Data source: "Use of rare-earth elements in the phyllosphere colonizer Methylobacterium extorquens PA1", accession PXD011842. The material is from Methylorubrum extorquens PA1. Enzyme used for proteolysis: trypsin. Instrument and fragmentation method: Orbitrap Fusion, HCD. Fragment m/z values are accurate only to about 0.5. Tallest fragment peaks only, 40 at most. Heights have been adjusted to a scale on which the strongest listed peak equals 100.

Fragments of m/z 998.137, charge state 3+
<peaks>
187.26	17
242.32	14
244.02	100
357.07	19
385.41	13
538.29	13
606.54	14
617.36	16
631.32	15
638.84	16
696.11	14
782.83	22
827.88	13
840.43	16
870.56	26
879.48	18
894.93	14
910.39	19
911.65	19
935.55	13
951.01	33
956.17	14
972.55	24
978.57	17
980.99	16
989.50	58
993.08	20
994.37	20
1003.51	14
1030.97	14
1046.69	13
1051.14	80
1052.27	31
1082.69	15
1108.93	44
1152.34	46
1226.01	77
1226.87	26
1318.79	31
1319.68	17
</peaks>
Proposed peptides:
#1 DGAIWFSDPTYGIDQAEEGVPRPSEQK, strong, 90%
Formula: C132H194N34O46 | Calculated monoisotopic mass: 2991.3886 Da | Bond coverage: 7 of 26 | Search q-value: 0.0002 | Protein: Gluconolactonase (D-glucono-delta-lactone lactonohydrolase) (gnl, A0A2N9AY99) | Position in protein: 150-176 | Observed mass: 2991.389 Da | Order taken from the database: D1-A3, P9-Y11, G12-K27
Fragment ions: y16++ (870.56), y19++ (1051.14), y20++ (1108.93), y21++ (1152.34), y22++ (1226.01), y23++ (1318.79), y23+++ (879.48), b3 (244.02), b4 (357.07), b9 or b18-H2O++ (989.50)